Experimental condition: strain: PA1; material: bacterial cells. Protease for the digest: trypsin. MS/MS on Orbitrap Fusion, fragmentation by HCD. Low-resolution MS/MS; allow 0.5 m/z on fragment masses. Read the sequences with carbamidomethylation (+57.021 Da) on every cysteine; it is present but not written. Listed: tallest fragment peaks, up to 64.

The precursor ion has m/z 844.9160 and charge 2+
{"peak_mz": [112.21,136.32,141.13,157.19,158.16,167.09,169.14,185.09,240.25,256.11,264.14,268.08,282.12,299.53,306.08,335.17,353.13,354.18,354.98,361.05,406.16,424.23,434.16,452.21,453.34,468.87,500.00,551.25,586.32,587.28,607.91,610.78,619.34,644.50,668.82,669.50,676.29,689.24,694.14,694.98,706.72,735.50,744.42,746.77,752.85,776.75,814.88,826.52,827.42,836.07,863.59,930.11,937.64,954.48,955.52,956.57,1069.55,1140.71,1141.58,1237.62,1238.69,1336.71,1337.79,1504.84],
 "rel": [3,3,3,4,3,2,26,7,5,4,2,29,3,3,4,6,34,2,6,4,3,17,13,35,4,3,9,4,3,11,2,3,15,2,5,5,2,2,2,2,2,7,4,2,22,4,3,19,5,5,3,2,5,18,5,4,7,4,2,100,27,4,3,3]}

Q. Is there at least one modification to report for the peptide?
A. No, none to report.

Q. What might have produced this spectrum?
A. PSPAVPADQPAAPEGER (firm, 99%)

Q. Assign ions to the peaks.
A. 167.09 (b2-H2O); 185.09 (b2); 264.14 (b3-H2O); 282.12 (b3); 335.17 (b4-H2O); 353.13 (b4); 354.18 (b4 M+1); 424.23 (a5); 434.16 (b5-H2O); 452.21 (b5); 453.34 (b5 M+1); 587.28 (y5); 619.34 (y12++); 668.82 (y13++); 735.50 (b8); 752.85 (y15++); 826.52 (y8); 827.42 (y8 M+1); 836.07 (parent-H2O++); 863.59 (b9); 954.48 (y9); 955.52 (y9 M+1); 1069.55 (y10); 1237.62 (y12); 1238.69 (y12 M+1); 1336.71 (y13); 1337.79 (y13 M+1); 1504.84 (y15)

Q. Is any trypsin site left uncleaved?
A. Missed sites: 0.

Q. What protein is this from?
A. Pseudouridine synthase (Mchl_4170, B7L142), residues 7 to 23.

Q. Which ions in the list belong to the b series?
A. b2, b3, b4, b5, b8 and b9.